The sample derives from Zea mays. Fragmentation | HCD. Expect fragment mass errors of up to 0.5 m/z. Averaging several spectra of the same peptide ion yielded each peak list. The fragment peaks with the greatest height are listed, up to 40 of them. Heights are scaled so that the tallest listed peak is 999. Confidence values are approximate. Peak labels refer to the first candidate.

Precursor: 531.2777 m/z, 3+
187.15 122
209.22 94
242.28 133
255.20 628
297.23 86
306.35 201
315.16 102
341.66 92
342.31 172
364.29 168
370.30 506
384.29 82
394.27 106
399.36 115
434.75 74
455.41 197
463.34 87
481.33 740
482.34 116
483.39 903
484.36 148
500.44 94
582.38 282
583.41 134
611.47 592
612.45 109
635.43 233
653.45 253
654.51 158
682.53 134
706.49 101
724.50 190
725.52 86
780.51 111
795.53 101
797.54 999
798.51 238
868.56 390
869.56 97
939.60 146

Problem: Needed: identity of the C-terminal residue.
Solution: V, valine.

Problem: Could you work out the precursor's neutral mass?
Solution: The neutral mass is 1590.811 Da, from (m/z − 1.00728) × 3.

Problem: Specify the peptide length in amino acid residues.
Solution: 15 residues in total.

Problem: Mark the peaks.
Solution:
m/z 255.20: y2 +HV
m/z 384.29: y3 +E
m/z 481.33: y4 +P
m/z 582.38: y5 +T
m/z 653.45: y6 +A
m/z 724.50: y7 +A
m/z 795.53: y8 +A
m/z 370.30: b3 +RNV
m/z 483.39: b4 +I
m/z 242.28: b4++
m/z 611.47: b5 +Q
m/z 306.35: b5++
m/z 682.53: b6 +A
m/z 797.54: b7 +D
m/z 399.36: b7++
m/z 868.56: b8 +A
m/z 434.75: b8++
m/z 939.60: b9 +A
m/z 463.34: y4-H2O
m/z 635.43: y6-H2O
m/z 706.49: y7-H2O
m/z 780.51: b7-NH3
m/z 342.31: a3
m/z 455.41: a4
m/z 482.34: y4 isotope
m/z 484.36: b4 isotope
m/z 583.41: y5 isotope
m/z 612.45: b5 isotope
m/z 725.52: y7 isotope
m/z 798.51: b7 isotope
m/z 869.56: b8 isotope

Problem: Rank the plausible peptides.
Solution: RNVIQADAAATPEHV
Probability: 99%
Runners-up: -

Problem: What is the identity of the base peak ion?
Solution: m/z 797.54 is assigned as b7, that is, the first 7 residues (RNVIQAD), charge 1+.

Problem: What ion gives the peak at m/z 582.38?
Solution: m/z 582.38 is y5: the last 5 residues (TPEHV), charge 1+.

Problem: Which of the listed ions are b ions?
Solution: b3, b4, b5, b6, b7, b8 and b9.